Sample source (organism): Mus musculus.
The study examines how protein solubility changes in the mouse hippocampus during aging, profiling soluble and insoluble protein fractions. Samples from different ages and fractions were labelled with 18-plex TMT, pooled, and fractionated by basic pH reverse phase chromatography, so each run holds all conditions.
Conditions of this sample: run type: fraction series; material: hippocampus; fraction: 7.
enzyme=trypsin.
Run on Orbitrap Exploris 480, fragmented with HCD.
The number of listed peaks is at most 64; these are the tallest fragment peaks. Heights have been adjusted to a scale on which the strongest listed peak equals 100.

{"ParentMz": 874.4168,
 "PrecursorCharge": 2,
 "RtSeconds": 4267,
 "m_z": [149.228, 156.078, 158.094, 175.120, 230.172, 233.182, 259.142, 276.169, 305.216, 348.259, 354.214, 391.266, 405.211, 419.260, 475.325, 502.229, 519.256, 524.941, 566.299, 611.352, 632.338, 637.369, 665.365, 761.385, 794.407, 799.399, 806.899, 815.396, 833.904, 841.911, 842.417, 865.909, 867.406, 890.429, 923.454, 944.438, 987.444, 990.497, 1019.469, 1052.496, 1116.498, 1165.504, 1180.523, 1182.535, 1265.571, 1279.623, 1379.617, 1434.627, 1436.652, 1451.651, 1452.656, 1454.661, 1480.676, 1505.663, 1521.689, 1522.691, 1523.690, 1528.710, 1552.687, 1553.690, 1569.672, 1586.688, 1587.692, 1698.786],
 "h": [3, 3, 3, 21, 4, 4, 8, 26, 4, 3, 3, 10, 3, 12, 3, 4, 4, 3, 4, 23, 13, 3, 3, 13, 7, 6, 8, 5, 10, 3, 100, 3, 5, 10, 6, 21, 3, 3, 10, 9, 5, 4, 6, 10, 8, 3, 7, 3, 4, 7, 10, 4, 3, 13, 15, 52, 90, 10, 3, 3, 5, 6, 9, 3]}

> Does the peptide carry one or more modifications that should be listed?
Yes, report a TMTpro tag on the N-terminus and oxidation on M2.

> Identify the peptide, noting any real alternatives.
(tmtpro)-NM(ox)YEEEINETR [near certain]

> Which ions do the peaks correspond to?
y1-NH3+: 158.094
y1+: 175.120
y2-NH3+: 259.142
y2+: 276.169
cleaved tag: 305.216
a1+: 391.266
y3+: 405.211
b1+: 419.260
y4-NH3+: 502.229
y4+: 519.256
b2+: 566.299
y5+: 632.338
b3-CH4SO+: 665.365
y6+: 761.385
b4-CH4SO+: 794.407
precursor-CH4SO++: 842.417
precursor-NH3++: 865.909
y7+: 890.429
b5-CH4SO+: 923.454
b5+: 987.444
y8+: 1019.469
b6-CH4SO+: 1052.496
b6+: 1116.498
y9-NH3+: 1165.504
y9+: 1182.535
y10-CH4SO+: 1265.571
b8-CH4SO+: 1279.623
b9-H2O+: 1454.661

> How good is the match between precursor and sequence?
The calculated m/z is 874.4100, so the error is +7.7 ppm.

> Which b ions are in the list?
b1, b2, b5 and b6.

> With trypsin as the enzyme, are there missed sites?
No missed sites.